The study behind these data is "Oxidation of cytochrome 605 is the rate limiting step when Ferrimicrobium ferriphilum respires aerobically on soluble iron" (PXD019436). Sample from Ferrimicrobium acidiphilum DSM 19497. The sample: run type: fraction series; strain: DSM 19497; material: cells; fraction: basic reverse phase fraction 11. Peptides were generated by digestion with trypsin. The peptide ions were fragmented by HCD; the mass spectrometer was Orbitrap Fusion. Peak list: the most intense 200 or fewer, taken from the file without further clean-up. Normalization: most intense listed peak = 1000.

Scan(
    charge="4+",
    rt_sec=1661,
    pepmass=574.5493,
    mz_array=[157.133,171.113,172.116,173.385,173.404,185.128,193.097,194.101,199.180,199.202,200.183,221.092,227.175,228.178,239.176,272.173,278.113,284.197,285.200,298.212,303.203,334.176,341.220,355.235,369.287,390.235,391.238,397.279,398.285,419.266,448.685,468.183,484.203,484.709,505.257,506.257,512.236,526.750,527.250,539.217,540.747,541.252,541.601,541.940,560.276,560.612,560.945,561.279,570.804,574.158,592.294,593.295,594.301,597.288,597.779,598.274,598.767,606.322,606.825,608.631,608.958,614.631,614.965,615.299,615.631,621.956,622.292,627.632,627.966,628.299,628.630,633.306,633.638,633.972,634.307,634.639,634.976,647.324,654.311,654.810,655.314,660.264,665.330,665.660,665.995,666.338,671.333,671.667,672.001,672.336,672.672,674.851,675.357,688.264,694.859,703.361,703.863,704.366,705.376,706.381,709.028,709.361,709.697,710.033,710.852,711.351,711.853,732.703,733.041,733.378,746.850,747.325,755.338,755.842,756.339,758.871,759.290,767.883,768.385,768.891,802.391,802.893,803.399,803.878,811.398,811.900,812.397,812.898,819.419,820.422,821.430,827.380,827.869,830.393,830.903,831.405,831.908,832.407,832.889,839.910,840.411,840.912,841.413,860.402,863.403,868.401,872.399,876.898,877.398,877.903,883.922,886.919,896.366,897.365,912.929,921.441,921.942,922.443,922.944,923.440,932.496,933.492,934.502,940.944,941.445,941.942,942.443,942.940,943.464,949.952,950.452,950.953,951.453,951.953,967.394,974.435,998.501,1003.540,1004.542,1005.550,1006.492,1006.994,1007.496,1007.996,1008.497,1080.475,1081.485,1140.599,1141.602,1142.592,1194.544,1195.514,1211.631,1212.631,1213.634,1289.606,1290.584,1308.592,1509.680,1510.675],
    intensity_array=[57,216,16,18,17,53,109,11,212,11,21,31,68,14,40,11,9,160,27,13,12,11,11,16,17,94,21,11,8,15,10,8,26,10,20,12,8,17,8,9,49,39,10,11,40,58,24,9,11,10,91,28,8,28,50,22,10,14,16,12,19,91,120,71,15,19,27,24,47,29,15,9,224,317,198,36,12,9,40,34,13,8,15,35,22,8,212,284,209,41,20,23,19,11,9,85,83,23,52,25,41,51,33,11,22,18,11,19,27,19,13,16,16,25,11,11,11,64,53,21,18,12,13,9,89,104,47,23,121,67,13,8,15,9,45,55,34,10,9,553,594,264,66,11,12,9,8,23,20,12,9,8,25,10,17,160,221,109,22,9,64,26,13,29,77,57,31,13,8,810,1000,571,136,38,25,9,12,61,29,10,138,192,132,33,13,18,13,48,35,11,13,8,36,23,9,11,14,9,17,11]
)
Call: VAIIGYGSQ[+0.9840]GHAHALNLSDSGVK
Certainty: confident
Competing matches: n/a
Calculated monoisotopic mass: 2294.1655 Da | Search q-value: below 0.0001 | Protein match: Ketol-acid reductoisomerase (NADP(+)) (ilvC, A0A0D8FW30) | Neutral mass: 2294.168 Da
Fragment assignments: 303.20 y3, 390.24 y4, 505.26 y5, 592.29 y6, 705.38 y7, 819.42 y8, 932.50 y9, 1003.54 y10, 1140.60 y11, 570.80 y11(2+), 1211.63 y12, 606.32 y12(2+), 674.85 y13(2+), 703.36 y14(2+), 767.88 y15(2+), 811.40 y16(2+), 839.91 y17(2+), 560.28 y17(3+), 921.44 y18(2+), 614.63 y18(3+), 949.95 y19(2+), 633.64 y19(3+), 1006.49 y20(2+), 671.33 y20(3+), 709.03 y21(3+), 732.70 y22(3+), 171.11 b2, 284.20 b3, 397.28 b4, 802.39 y8-NH3, 758.87 y15-H2O(2+), 830.90 y17-H2O(2+), 912.93 y18-NH3(2+), 940.94 y19-H2O(2+), 941.45 y19-NH3(2+), 369.29 a4, 157.13 internal-AI-CO, 185.13 internal-AI, 193.10 internal-GY-CO, 199.18 internal-II-CO, 221.09 internal-GY, 227.18 internal-II, 278.11 internal-GYG, 298.21 internal-AII, 334.18 internal-IGY, 341.22 internal-LNL, 355.24 internal-AIIG, 172.12 b2 13C, 194.10 internal-GY-CO 13C, 200.18 internal-II-CO 13C, 228.18 internal-II 13C, 285.20 b3 13C, 391.24 y4 13C, 506.26 y5 13C, 560.61 y17(3+) 13C, 560.95 y17(3+) 13C2, 561.28 y17(3+) 13C3, 593.30 y6 13C, 594.30 y6 13C2, 606.83 y12(2+) 13C, 614.97 y18(3+) 13C, 615.30 y18(3+) 13C2, 615.63 y18(3+) 13C3, 633.97 y19(3+) 13C, 634.31 y19(3+) 13C2, 634.64 y19(3+) 13C3, 671.67 y20(3+) 13C, 672.00 y20(3+) 13C2, 672.34 y20(3+) 13C3, 675.36 y13(2+) 13C, 703.86 y14(2+) 13C, 704.37 y14(2+) 13C2, 706.38 y7 13C, 709.36 y21(3+) 13C, 709.70 y21(3+) 13C2, 710.03 y21(3+) 13C3, 733.04 y22(3+) 13C, 733.38 y22(3+) 13C2, 768.39 y15(2+) 13C, 768.89 y15(2+) 13C2, 803.40 y8-NH3 13C, 811.90 y16(2+) 13C, 812.40 y16(2+) 13C2, 812.90 y16(2+) 13C3, 820.42 y8 13C, 821.43 y8 13C2, 831.41 y17-H2O(2+) 13C, 831.91 y17-H2O(2+) 13C2, 832.41 y17-H2O(2+) 13C3, 840.41 y17(2+) 13C, 840.91 y17(2+) 13C2, 841.41 y17(2+) 13C3, 921.94 y18(2+) 13C, 922.44 y18(2+) 13C2, 922.94 y18(2+) 13C3, 933.49 y9 13C, 934.50 y9 13C2, 941.94 y19-NH3(2+) 13C, 942.44 y19-NH3(2+) 13C2, 942.94 y19-NH3(2+) 13C3, 950.45 y19(2+) 13C, 950.95 y19(2+) 13C2, 951.45 y19(2+) 13C3, 1004.54 y10 13C, 1005.55 y10 13C2, 1006.99 y20(2+) 13C, 1007.50 y20(2+) 13C2, 1008.00 y20(2+) 13C3, 1141.60 y11 13C, 1212.63 y12 13C, 1213.63 y12 13C2